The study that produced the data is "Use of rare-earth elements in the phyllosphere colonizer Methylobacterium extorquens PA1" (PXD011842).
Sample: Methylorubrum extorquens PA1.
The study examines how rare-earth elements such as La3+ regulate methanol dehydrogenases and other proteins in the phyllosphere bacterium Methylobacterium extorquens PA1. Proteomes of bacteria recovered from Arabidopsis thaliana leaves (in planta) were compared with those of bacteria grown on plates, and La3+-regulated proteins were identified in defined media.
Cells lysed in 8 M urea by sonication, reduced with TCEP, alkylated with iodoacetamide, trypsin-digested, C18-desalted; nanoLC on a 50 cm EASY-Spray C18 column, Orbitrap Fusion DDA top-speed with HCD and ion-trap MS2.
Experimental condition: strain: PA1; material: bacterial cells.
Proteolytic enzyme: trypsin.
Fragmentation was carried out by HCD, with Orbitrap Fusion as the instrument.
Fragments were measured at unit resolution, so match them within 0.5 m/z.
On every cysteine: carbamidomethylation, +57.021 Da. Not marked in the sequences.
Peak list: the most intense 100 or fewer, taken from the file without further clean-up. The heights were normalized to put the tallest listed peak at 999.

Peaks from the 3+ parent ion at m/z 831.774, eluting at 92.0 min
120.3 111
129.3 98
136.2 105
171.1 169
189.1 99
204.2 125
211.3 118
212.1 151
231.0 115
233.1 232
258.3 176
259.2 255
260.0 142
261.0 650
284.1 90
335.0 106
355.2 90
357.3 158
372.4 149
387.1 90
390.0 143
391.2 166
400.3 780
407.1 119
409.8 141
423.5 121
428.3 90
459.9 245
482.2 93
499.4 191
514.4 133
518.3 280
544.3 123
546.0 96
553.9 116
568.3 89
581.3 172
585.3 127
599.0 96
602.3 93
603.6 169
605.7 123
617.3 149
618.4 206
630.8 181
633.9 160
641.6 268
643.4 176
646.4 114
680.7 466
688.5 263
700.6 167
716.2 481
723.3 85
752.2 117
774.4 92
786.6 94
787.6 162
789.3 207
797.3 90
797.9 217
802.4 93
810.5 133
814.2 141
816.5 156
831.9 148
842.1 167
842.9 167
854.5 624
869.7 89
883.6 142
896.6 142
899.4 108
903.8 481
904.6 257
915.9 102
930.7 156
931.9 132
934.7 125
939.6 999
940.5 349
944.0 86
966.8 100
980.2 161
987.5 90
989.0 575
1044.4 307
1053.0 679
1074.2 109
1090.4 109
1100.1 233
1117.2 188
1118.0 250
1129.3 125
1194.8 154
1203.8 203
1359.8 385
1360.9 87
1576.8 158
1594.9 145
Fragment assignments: [(204.2, "y2 +GK"), (400.3, "y4 +PV"), (641.6, "y6 +KL"), (1203.8, "y11"), (602.3, "y11^2+"), (1359.8, "y13 +GV"), (680.7, "y13^2+"), (716.2, "y14^2+ +A"), (903.8, "y17^2+ +VIY"), (989.0, "y19^2+ +VA"), (1053.0, "y20^2+ +Q"), (1117.2, "y21^2+ +E"), (261.0, "b2 +ME"), (518.3, "b4 +EQ"), (617.3, "b5 +V"), (688.5, "b6 +A"), (787.6, "b7 +V"), (869.7, "y8 or b16^2+"), (136.2, "imm Y"), (1360.9, "y13 iso1")]
Leading candidate: MEEQVAVIYAGVNGYLDKLPVGK
How sure: confident
Modified residues: none
Chemical formula: C113H181N27O34S
Theoretical neutral mass: 2492.2985 Da
Intensity explained: 33%
Cleavages seen: 12 of 22
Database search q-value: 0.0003
Measured neutral mass: 2492.300 Da
Order not fixed by the main ion series: M1-E2, I8-Y9, G11-V12, N13-D17, K18-L19, P20-V21, G22-K23